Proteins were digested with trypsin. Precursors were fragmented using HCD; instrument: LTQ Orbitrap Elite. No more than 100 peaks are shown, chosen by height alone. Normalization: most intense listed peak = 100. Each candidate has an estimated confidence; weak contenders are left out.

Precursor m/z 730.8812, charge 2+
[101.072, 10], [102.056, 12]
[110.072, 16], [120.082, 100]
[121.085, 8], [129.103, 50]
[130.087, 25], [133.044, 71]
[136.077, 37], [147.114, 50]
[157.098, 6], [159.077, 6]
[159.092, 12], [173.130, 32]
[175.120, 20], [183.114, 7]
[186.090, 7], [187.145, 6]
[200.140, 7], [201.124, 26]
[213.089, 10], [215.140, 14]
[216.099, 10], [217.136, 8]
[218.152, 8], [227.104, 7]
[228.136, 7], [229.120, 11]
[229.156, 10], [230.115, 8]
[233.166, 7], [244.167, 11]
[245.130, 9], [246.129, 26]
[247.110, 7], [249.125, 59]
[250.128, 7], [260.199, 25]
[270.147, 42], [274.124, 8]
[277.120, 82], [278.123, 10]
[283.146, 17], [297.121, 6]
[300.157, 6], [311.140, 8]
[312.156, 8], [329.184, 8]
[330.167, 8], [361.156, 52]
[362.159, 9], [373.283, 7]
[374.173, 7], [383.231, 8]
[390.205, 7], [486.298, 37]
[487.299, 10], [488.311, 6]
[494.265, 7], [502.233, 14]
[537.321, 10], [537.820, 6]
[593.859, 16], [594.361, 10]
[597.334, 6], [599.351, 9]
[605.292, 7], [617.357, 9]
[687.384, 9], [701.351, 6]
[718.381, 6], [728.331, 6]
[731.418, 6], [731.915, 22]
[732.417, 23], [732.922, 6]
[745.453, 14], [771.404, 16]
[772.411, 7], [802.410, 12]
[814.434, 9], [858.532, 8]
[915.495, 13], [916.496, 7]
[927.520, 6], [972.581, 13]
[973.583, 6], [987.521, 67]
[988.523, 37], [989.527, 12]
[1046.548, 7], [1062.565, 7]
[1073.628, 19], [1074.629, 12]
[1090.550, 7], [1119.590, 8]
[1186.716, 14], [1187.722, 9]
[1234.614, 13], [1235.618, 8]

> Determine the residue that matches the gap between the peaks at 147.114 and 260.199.
A difference of 113.085 is observed; it matches leucine or isoleucine (L/I), residue mass 113.084.

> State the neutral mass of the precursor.
The neutral mass is 1459.748 Da, from (m/z − 1.00728) × 2.

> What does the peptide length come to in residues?
12 residues long.

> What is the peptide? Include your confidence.
- SLC(cam)IPFEQPELK, probability 99%

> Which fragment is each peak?
mz,ion
101.072,imm Q
102.056,imm E
120.082,imm F
121.085,imm F iso1
129.103,y1-H2O
130.087,y1-NH3
133.044,imm C(cam)
147.114,y1
173.130,a2
183.114,b2-H2O
201.124,b2
260.199,y2
361.156,b3
362.159,b3 iso1
374.173,int PFE
486.298,y4
487.299,y4 iso1
494.265,y8 2+
502.233,int PFEQ
597.334,y5-NH3
728.331,int PFEQPE
987.521,y8
988.523,y8 iso1
989.527,y8 iso2